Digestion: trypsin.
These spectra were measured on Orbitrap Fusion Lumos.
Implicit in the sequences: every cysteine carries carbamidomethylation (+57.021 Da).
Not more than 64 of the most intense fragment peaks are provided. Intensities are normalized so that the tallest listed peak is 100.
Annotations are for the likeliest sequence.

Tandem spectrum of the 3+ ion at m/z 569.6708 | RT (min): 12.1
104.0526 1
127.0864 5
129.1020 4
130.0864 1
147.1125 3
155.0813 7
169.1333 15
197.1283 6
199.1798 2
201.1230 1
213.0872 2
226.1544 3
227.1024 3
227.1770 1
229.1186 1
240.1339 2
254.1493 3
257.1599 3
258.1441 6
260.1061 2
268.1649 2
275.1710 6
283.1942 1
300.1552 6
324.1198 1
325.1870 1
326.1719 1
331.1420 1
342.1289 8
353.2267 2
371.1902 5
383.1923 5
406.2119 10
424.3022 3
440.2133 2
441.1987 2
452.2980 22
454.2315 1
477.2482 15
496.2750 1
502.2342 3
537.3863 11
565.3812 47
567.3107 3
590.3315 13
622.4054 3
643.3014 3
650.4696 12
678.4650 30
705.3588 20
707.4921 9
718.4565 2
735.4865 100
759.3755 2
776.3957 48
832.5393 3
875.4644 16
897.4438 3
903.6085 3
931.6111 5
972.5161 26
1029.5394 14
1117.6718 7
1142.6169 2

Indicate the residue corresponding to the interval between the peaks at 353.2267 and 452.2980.
The residue matching the gap of 99.0713 is valine (V), residue mass 99.0684.

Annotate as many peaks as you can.
imm(M) (104.0526); int. GP-CO (127.0864); y1-H2O+ (129.1020); y1-NH3+ (130.0864); y1+ (147.1125); int. GP (155.0813); int. PV-CO (169.1333); int. PV (197.1283); int. IL-CO (199.1798); int. DI-CO (201.1230); int. IL (227.1770); int. DI (229.1186); int. GPV (254.1493); y2-H2O+ (257.1599); y2-NH3+ (258.1441); int. MQ (260.1061); int. LGP (268.1649); y2+ (275.1710); b5++ (283.1942); int. ADI (300.1552); int. GPVA (325.1870); int. AMQ (331.1420); b3+ (353.2267); int. ADIA (371.1902); int. PVAD (383.1923); y3+ (406.2119); a4+ (424.3022); b4+ (452.2980); y4+ (477.2482); int. PVADI (496.2750); a5+ (537.3863); b5+ (565.3812); int. PVADIA (567.3107); y5+ (590.3315); a6+ (650.4696); b6+ (678.4650); y6+ (705.3588); a7+ (707.4921); b7-NH3+ (718.4565); b7+ (735.4865); y7-NH3+ (759.3755); y7+ (776.3957); b8+ (832.5393); y8+ (875.4644); a9+ (903.6085); b9+ (931.6111); y9+ (972.5161); y10+ (1029.5394); b11+ (1117.6718); y11+ (1142.6169)

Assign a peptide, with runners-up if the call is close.
RPVVILGPVADIAMQK
Posterior probability: 99%

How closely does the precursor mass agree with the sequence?
Taking 569.6710 as the calculated m/z, the error equals -0.4 ppm.

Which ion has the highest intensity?
The ion at m/z 735.4865 is b7+, corresponding to the first 7 residues (RPVVILG), charge 1+.